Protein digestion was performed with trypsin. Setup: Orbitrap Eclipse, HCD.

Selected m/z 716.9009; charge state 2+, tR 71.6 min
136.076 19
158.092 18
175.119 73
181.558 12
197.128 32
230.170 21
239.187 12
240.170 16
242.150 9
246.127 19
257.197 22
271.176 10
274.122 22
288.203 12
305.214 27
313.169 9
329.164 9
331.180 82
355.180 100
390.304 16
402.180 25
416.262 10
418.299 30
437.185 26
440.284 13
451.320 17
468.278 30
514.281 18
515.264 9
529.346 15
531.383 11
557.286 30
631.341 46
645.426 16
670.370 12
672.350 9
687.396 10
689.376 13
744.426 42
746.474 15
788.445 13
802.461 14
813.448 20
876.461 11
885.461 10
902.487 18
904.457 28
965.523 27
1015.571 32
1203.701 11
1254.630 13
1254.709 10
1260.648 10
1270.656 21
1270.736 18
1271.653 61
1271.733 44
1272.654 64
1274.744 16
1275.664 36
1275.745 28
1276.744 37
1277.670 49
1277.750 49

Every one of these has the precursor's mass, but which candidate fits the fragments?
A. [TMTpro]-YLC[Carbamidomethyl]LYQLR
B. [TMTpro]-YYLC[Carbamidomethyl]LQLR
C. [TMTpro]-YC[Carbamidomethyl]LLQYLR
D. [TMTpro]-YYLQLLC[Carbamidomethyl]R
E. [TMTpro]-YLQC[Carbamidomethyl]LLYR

Candidate B.

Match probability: 0.99
Peak identities: 175.119 [y1+], 288.203 [y2+], 416.262 [y3+], 529.346 [y4+], 689.376 [y5+], 802.461 [y6+], 965.523 [y7+], 468.278 [b1+], 631.341 [b2+], 744.426 [b3+], 904.457 [b4+], 158.092 [y1-NH3+], 271.176 [y2-NH3+], 672.350 [y5-NH3+], 440.284 [a1+], 876.461 [a4+], 402.180 [int C[Carbamidomethyl]LQ], 437.185 [int YLC[Carbamidomethyl]], 515.264 [int LC[Carbamidomethyl]LQ], 136.076 [immonium Y], 305.214 [cleaved tag]